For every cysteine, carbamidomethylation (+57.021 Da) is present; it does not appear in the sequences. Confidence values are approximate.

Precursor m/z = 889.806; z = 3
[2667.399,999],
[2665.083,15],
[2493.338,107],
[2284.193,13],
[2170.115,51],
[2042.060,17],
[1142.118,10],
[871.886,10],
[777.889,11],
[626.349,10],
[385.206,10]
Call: SSPLIQFNLLHSK(hib)FHLCSVPTR [doubtful]
Observed mass: 2666.396 Da
Fragment annotation: y_12^2 = 777.889; y_16 = 2042.060; y_17 = 2170.115; y_18^2 = 1142.118; b_4 = 385.206; b_6 = 626.349; precursor = 2667.399

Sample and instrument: Organism(s): Mus musculus. Conditions of this sample: material: kidney. Digestion protease: trypsin. Acquisition was done on timsTOF Pro. Where isotope peaks gave a fragment's charge, it was converted to its singly charged m/z.